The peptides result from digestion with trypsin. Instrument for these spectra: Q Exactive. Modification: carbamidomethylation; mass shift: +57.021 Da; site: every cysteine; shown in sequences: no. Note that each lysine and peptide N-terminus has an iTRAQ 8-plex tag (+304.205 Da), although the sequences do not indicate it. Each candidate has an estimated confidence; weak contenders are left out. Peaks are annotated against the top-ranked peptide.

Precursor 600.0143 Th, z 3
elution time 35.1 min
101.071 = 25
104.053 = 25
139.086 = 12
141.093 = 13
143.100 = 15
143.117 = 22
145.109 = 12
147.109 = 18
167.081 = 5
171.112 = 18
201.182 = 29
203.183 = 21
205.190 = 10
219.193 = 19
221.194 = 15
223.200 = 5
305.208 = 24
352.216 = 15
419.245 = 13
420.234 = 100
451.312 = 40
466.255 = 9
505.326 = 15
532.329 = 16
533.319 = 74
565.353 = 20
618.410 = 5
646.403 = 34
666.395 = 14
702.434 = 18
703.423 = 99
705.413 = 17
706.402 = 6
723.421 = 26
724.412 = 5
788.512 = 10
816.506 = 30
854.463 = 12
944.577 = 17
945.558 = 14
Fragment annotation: 451.312 is y1; 565.353 is y2; 666.395 is y3; 723.421 is y4; 854.463 is y5; 420.234 is b1; 533.319 is b2; 646.403 is b3; 703.423 is b4; 816.506 is b5; 944.577 is b6; 705.413 is y4-H2O; 706.402 is y4-NH3; 505.326 is a2; 618.410 is a3; 788.512 is a5; 143.117 is internal IG-CO; 171.112 is internal IG; 101.071 is immonium Q; 104.053 is immonium M; 305.208 is cleaved tag
Peptide call: N(+0.98)IIGLQMGTNK
Assignment confidence: 0.99
Competing matches: none close
Mods: deamidation on N1
Molecular formula: C64[13C]14H136N20[15N]2O23S
Calculated mass: 1797.0280 Da
Matched intensity: 71%
Neutral mass: 1797.021 Da
Residues the ladder does not order: none